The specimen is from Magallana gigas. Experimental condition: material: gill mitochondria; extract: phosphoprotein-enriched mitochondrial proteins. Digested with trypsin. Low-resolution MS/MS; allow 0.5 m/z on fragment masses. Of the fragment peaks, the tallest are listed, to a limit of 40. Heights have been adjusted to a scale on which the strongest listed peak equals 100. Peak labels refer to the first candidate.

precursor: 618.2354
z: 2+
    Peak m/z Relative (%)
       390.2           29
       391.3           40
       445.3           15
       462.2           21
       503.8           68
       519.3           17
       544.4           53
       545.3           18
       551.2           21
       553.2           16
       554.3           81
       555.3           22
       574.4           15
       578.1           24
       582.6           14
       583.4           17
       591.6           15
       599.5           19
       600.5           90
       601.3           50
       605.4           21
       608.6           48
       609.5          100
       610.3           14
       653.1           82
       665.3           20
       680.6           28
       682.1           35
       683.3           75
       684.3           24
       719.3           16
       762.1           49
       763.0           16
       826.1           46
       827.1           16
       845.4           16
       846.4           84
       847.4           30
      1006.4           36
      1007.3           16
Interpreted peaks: {"390.2": "b3", "391.3": "y3", "503.8": "y7(2+)", "553.2": "b4", "554.3": "y4", "555.3": "y4+i", "609.5": "parent-18(2+)", "665.3": "b5-17", "682.1": "b5", "683.3": "y5", "684.3": "y5+i", "845.4": "b6", "846.4": "y6", "847.4": "y6+i", "1006.4": "y7", "1007.3": "y7+i"}
Proposed peptide: DNC(cam)YEYTDR (0.99)
Elemental formula: C50H70N14O21S
Calculated monoisotopic mass: 1234.4561 Da
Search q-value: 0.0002
Measured neutral mass: 1234.456 Da
Stretches of unproven order: D1-N2, T7-R9